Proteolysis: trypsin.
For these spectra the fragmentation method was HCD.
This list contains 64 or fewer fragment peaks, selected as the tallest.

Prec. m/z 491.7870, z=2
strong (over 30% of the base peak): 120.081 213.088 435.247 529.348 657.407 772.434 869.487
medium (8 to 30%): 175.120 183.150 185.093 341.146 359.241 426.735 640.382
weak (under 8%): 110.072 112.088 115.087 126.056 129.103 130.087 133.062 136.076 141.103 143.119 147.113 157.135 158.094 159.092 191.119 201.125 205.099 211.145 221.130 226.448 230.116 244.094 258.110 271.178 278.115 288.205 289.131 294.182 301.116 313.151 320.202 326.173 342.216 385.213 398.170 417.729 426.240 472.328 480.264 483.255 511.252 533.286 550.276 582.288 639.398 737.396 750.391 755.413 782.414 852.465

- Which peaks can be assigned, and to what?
  175.12 -> y1 +R | 288.21 -> y2 +L | 359.24 -> y3 +A | 472.33 -> y4 +I | 529.35 -> y5 +G | 657.41 -> y6 +Q | 772.43 -> y7 +D | 869.49 -> y8 +P | 435.25 -> y8^2 | 211.15 -> b2 +IP | 326.17 -> b3 +D | 511.25 -> b5 +QG | 158.09 -> y1-17 | 271.18 -> y2-17 | 342.22 -> y3-17 | 640.38 -> y6-17 | 755.41 -> y7-17 | 852.47 -> y8-17 | 426.24 -> y8-18^2 | 426.74 -> y8-17^2 | 183.15 -> a2 | 483.26 -> a5 | 185.09 -> internal PD-28 | 213.09 -> internal PD | 244.09 -> internal DQ | 301.12 -> internal DQG | 341.15 -> internal PDQ | 398.17 -> internal PDQG | 582.29 -> internal PDQGIA | 112.09 -> immonium R-17

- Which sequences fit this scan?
  IPDQGIALR
Match probability: 99%
Alternative assignments: none